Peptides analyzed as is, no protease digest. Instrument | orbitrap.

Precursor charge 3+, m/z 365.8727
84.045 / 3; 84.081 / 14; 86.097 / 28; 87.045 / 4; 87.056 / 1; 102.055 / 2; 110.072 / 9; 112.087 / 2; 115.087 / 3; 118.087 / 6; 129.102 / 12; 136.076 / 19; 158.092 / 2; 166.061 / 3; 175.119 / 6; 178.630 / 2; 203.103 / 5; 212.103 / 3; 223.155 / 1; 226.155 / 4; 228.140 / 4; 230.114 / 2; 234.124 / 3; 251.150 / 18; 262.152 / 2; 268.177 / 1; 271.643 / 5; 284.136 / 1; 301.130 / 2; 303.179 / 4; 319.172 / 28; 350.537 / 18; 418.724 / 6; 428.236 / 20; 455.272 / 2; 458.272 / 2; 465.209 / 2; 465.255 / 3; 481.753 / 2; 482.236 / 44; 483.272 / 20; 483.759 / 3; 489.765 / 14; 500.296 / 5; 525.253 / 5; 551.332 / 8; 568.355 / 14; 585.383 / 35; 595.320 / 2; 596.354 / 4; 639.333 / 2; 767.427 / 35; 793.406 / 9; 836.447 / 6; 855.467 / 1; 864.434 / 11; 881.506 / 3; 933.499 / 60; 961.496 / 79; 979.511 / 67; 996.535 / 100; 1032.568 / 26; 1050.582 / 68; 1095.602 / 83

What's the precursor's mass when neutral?
That works out to 1094.596 Da: (m/z − 1.00728) × 3.

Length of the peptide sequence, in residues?
A total of 9 residues.

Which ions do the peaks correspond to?
  84.081 imm. K-NH3
  87.056 imm. N
  112.087 imm. R-NH3
  118.087 y1
  271.643 b4++
  428.236 b3
  489.765 b8++
  525.253 b4-NH3
  639.333 b5
  767.427 b6
  961.496 b8-NH3
  1095.602 precursor

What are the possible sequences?
RRDNPKPNV (0.99)

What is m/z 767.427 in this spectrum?
m/z 767.427, ion b6, the first 6 residues (RRDNPK), charge 1+.

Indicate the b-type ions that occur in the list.
b3, b4, b5, b6 and b8.

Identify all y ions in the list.
y1.